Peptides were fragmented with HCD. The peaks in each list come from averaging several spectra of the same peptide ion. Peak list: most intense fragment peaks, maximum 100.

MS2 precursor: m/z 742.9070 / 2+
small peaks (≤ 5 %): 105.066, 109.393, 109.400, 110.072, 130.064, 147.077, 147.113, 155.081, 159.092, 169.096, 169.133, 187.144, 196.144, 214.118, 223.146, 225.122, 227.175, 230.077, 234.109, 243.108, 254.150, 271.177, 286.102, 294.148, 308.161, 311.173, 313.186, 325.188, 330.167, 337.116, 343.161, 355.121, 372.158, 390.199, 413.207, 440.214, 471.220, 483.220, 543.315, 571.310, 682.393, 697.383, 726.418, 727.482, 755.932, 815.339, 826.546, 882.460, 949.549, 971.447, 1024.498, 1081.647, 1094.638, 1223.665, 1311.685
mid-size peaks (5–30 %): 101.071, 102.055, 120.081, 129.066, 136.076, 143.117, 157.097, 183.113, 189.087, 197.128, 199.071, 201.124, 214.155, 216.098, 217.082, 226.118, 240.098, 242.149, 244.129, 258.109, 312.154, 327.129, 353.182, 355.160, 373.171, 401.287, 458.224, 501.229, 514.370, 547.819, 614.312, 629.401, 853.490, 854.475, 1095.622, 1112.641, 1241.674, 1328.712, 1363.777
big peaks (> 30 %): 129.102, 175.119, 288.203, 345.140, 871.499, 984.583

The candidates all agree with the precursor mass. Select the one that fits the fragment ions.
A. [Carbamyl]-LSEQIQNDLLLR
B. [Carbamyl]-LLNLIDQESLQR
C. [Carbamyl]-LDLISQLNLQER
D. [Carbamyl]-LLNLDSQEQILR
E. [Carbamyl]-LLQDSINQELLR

A
Compare the matched b and y ions: 16 for A, 4 for B, 3 for C, 5 for D and 5 for E.

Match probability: 0.99
Peak annotations: 101.07 [imm. Q] | 102.06 [imm. E] | 129.10 [a1] | 157.10 [b1] | 175.12 [y1] | 189.09 [internal-SE-CO] | 199.07 [internal-SE-H2O] | 214.16 [internal-QI-CO] | 217.08 [internal-SE] | 226.12 [b2-H2O] | 227.18 [internal-LL] | 230.08 [internal-ND] | 240.10 [internal-EQ-H2O] | 242.15 [internal-QI] | 243.11 [internal-QN] | 244.13 [b2] | 258.11 [internal-EQ] | 271.18 [y2-NH3] | 288.20 [y2] | 327.13 [internal-SEQ-H2O] | 343.16 [internal-NDL] | 345.14 [internal-SEQ] | 355.16 [b3-H2O] | 373.17 [b3] | 401.29 [y3] | 458.22 [internal-SEQI] | 471.22 [internal-IQND] | 483.22 [b4-H2O] | 501.23 [b4] | 514.37 [y4] | 547.82 [y9-H2O++] | 614.31 [b5] | 629.40 [y5] | 726.42 [y6-NH3] | 853.49 [y7-H2O] | 854.48 [y7-NH3] | 871.50 [y7] | 971.45 [b8] | 984.58 [y8] | 1094.64 [y9-H2O] | 1095.62 [y9-NH3] | 1112.64 [y9] | 1223.67 [y10-H2O] | 1241.67 [y10] | 1311.69 [y11-NH3] | 1328.71 [y11]